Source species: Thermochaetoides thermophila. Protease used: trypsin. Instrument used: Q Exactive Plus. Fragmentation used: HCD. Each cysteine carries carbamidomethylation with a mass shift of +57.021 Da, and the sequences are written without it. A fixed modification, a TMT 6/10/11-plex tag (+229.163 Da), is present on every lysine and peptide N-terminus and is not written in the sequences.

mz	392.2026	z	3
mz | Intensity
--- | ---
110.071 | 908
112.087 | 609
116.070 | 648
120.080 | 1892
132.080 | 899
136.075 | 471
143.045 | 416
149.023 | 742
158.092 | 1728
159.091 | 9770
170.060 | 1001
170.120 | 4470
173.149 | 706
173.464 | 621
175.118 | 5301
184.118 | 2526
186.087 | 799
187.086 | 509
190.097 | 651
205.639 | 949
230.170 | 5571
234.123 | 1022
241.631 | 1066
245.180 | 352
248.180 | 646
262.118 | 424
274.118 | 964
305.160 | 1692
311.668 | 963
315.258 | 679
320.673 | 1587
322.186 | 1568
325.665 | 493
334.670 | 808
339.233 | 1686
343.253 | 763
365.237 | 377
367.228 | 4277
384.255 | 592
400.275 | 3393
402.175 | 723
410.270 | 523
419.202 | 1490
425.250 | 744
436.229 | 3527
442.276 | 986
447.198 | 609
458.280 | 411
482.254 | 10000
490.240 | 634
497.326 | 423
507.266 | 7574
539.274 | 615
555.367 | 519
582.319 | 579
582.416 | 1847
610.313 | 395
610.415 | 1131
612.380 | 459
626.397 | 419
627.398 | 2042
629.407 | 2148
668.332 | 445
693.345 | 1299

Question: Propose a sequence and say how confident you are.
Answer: HDWANFR - high

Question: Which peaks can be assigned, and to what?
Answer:
482.254	b2
159.091	Imm-W
507.266	y4
230.170	tag ion
175.118	y1
367.228	b1
436.229	y3
184.118	b1²⁺
120.080	Imm-F
158.092	y1-NH3
305.160	y2-NH3
339.233	a1
322.186	y2
419.202	y3-NH3
693.345	y5
241.631	b2²⁺
234.123	internal NF-CO
110.071	Imm-H
334.670	b3²⁺
186.087	internal AN
490.240	y4-NH3
112.087	Imm-R-NH3
325.665	b3-H2O²⁺
668.332	b3
262.118	internal NF

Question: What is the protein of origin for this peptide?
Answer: sphingolipid C(9)-methyltransferase (CTHT_0071450, G0SFN1, Chaetomium thermophilum), residues 171 to 177.